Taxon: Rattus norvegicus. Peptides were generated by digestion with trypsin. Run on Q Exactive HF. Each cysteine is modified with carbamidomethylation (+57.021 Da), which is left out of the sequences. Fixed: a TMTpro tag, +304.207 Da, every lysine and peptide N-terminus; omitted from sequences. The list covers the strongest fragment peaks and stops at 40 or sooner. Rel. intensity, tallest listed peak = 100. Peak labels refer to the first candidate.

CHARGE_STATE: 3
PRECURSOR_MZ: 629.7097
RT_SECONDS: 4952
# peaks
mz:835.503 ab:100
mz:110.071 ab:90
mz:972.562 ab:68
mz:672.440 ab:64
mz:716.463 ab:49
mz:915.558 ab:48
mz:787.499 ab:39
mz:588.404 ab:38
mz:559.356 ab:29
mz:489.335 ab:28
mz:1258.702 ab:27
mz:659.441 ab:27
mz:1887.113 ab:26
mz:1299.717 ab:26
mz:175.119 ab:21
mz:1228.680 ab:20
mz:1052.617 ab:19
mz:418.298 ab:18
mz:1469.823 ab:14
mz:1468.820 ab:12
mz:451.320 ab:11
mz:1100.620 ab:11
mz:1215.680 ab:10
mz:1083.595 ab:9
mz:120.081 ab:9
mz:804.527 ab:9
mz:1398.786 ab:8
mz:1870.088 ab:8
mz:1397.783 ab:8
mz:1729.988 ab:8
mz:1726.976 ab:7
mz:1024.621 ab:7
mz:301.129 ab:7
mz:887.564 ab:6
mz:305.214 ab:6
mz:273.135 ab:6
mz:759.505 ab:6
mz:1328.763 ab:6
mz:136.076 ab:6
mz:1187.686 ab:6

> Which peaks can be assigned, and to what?
175.119: y1 +R
559.356: y5
672.440: y6 +L
835.503: y7 +Y
972.562: y8 +H
1100.620: y9 +Q
1228.680: y11 +GA
1299.717: y12 +A
1398.786: y13 +V
1469.823: y14 +A
418.298: b1 +I
489.335: b2 +A
588.404: b3 +V
659.441: b4 +A
716.463: b5 +G
787.499: b6 +A
915.558: b7 +Q
1052.617: b8 +H
1215.680: b9 +Y
1328.763: b10 +L
1083.595: y9-NH3
1397.783: b11-H2O
1468.820: b12-H2O
759.505: a6
887.564: a7
1024.621: a8
1187.686: a9
1887.113: parent
273.135: HY-CO internal
301.129: HY internal
110.071: imm(H)
136.076: imm(Y)
305.214: whole tag

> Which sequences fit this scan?
IAVAGAQHYLSAILR (99%)

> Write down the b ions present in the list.
b1, b2, b3, b4, b5, b6, b7, b8, b9 and b10.

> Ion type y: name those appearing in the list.
y1, y5, y6, y7, y8, y9, y11, y12, y13 and y14.

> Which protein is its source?
Phosphofurin acidic cluster sorting protein 2 (Pacs2, D3ZJG4), residues 551 to 565; the same sequence is also encoded elsewhere (other genes: 1).

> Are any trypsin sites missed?
None were missed.